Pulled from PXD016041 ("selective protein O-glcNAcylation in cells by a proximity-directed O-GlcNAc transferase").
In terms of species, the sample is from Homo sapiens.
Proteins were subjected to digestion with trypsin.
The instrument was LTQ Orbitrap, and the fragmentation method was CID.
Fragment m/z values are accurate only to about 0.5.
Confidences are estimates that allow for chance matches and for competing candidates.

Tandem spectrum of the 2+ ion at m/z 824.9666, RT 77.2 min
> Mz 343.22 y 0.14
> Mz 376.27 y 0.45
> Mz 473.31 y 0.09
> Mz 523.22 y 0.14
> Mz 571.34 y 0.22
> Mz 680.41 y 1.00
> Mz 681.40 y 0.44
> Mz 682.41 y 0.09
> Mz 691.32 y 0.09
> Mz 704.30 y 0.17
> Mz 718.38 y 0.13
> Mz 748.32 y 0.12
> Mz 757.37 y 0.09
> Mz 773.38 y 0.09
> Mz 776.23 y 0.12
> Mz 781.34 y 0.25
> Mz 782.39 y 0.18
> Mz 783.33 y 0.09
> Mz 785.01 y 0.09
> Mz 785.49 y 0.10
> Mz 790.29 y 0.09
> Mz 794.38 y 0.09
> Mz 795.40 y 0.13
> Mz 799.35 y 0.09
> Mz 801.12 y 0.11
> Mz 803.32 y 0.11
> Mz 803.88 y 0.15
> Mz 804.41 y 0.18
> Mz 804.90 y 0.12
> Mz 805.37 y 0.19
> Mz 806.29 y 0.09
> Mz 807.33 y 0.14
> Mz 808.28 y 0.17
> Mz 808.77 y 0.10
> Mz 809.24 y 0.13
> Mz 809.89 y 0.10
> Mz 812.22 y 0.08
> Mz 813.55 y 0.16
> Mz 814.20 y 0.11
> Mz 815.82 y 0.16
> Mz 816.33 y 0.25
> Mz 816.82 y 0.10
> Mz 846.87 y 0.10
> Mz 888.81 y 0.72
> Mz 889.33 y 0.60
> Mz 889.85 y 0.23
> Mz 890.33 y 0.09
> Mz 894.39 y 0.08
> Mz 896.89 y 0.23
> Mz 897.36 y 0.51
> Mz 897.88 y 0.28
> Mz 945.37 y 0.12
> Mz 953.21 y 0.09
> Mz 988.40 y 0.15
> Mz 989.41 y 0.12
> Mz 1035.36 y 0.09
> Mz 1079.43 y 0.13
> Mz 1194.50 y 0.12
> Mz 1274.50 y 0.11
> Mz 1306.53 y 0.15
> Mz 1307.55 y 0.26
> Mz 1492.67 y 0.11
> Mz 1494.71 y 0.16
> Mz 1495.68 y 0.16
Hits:
  [TMT6plex]-ITMELFSNIVPR	60%
  another sequence or form	40%
Observed mass: 1647.919 Da
Fragment assignments: 343.22 (b1) | 473.31 (y8^2+) | 704.30 (b4) | 799.35 (b5-H2O) | 815.82 (prec-H2O^2+) | 945.37 (y8) | 1306.53 (y11)